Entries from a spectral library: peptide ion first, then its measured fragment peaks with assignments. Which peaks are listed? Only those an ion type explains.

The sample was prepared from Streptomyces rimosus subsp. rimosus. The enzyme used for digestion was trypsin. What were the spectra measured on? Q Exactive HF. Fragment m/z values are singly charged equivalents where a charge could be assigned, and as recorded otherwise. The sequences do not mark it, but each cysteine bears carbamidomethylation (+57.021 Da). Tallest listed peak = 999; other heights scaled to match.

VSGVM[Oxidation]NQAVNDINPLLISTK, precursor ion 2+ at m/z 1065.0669
147.113, 198 [y1]
244.129, 160 [b3]
248.161, 156 [y2]
335.193, 824 [y3]
391.166, 217 [internal SGVM[Oxidation]]
448.278, 680 [y4]
561.363, 316 [y5]
715.308, 171 [b7-NH3]
732.332, 189 [b7]
771.499, 874 [y7]
786.345, 155 [b8-NH3]
803.380, 209 [b8]
885.551, 426 [y8]
998.634, 199 [y9]
1113.663, 151 [y10]
1227.700, 999 [y11]
1326.769, 727 [y12]
1397.808, 430 [y13]
1639.904, 320 [y15]
Assignment confidence: 99%